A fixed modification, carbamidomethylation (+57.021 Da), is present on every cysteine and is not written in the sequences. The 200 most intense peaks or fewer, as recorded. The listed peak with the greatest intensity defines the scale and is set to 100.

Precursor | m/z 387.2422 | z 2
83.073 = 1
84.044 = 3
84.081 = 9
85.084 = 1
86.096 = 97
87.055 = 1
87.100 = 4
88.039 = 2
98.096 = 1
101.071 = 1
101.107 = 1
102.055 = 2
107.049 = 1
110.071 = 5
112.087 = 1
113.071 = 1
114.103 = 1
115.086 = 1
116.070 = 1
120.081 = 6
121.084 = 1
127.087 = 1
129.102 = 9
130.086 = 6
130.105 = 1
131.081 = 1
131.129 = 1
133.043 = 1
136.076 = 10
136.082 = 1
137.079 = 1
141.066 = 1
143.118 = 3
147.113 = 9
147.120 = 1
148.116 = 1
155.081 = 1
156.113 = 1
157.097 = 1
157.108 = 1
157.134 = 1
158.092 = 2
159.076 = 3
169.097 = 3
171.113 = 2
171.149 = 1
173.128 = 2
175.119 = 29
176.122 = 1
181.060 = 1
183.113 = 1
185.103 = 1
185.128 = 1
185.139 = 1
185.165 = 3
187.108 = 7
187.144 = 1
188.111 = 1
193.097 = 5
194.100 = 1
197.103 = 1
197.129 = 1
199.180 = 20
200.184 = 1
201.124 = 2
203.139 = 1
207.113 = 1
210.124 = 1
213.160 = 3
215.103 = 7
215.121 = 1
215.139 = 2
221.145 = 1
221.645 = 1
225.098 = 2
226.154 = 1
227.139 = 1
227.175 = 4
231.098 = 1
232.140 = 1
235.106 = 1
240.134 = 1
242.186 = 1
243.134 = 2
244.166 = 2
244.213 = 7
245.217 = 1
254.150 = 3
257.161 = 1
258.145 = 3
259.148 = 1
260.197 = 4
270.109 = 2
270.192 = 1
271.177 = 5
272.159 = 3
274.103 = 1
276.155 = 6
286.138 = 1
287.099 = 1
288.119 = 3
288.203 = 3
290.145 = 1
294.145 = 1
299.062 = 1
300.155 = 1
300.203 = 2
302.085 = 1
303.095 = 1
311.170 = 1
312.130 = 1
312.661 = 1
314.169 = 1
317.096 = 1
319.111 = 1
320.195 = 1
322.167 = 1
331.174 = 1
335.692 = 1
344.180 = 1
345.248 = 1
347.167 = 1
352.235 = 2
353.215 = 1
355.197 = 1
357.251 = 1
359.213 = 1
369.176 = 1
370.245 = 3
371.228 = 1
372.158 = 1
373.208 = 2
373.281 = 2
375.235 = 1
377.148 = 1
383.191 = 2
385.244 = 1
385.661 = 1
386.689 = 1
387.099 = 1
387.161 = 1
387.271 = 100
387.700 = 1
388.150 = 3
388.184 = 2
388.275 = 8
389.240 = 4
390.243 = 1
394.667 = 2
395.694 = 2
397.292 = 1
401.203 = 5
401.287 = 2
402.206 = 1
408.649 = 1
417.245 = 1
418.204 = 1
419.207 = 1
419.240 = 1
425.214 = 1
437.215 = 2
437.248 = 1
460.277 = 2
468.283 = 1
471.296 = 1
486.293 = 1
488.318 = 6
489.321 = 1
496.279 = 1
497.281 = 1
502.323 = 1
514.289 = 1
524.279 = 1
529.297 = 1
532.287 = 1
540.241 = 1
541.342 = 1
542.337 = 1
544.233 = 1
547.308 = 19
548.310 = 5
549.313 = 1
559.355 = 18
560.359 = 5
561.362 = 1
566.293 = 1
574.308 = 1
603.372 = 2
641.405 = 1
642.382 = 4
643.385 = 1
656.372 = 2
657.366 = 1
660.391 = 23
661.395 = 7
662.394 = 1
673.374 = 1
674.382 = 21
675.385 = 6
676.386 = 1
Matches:
#1 IGTEILK, 99%
Molecular formula: C35H64N8O11
Calculated monoisotopic mass: 772.4695 Da
Cleavages seen: 6 of 6
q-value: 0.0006
Observed mass: 772.470 Da
Ion assignments: 84.044 immonium E-H2O | 84.081 immonium K-NH3 | 85.084 immonium K-NH3 isotope | 86.096 immonium L/I | 87.100 immonium L/I isotope | 101.107 immonium K | 102.055 immonium E | 129.102 y1-H2O | 130.086 y1-NH3 | 130.105 y1-H2O isotope | 143.118 a2 | 147.113 y1 | 148.116 y1 isotope | 171.113 b2 | 242.186 y2-H2O | 244.166 a3 | 254.150 b3-H2O | 260.197 y2 | 270.109 int GTE-H2O | 272.159 b3 | 288.119 int GTE | 344.180 int TEI | 373.208 a4 | 373.281 y3 | 383.191 b4-H2O | 401.203 b4 | 402.206 b4 isotope | 486.293 a5 | 496.279 b5-H2O | 497.281 b5-H2O isotope | 502.323 y4 | 514.289 b5 | 603.372 y5 | 642.382 y6-H2O | 643.385 y6-H2O isotope | 660.391 y6 | 661.395 y6 isotope | 662.394 y6 2nd isotope
Further peaks fit a co-eluting peptide: VDASILR (2+, m/z 387.23): 175.119 y1 | 215.103 b2 | 286.138 b3 | 288.203 y2 | 401.287 y3 | 488.318 y4 | 559.355 y5 | 674.382 y6

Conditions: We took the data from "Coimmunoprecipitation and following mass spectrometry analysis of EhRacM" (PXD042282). The sample comes from Entamoeba histolytica HM-1:IMSS. Proteins were proteolysed with trypsin. MS/MS acquired on Orbitrap Fusion Lumos.